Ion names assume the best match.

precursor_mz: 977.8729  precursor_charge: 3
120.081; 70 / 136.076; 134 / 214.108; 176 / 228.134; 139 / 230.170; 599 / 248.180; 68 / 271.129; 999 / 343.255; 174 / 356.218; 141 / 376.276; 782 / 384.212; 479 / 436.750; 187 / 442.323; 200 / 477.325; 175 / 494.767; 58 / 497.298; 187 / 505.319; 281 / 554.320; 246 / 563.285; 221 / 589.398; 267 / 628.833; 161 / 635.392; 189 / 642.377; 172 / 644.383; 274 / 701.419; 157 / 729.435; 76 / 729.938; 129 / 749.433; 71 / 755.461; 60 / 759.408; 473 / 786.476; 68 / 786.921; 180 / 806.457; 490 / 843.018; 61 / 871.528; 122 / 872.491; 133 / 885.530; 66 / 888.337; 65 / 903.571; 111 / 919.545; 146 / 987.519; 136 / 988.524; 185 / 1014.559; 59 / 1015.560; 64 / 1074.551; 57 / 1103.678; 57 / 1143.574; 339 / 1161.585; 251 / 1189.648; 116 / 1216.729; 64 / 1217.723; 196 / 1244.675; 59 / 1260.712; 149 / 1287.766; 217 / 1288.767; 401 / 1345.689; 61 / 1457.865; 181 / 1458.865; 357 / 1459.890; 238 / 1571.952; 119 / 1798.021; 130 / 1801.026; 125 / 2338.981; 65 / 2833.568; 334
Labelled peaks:
* 376.276 = y1 +K[TMT6plex]
* 477.325 = y2 +T
* 635.392 = y4 +GT
* 749.433 = y5 +N
* 806.457 = y6 +G
* 919.545 = y7 +I
* 1260.712 = y11
* 343.255 = b1 +[TMT6plex]-L
* 442.323 = b2 +V
* 644.383 = b4 +SD
* 759.408 = b5 +D
* 872.491 = b6 +L
* 987.519 = b7 +D
* 1074.551 = b8 +S
* 1161.585 = b9 +S
* 1143.574 = b9-H2O
* 228.134 = int GIG
* 230.170 = cleaved tag
First choice: [TMT6plex]-LVSDDLDSSLANLVGNLGIGNGTTK[TMT6plex] 0.99
Elemental formula: C120[13C]8H217N31[15N]2O44 | Mass error: +0.1 ppm | Explained intensity: 37% | Bonds covered: 15 of 24 | Neutral mass: 2930.597 Da

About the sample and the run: The sample comes from Homo sapiens. Recorded for this sample: material: lung tissue; clinical group: never-smoker lung adenocarcinoma without EGFR or ALK alteration; extract: tryptic peptides, high-pH reversed-phase fraction, global proteome; fraction: 14. Digestion protease: trypsin. The peptide ions were fragmented by HCD; the mass spectrometer was Q Exactive.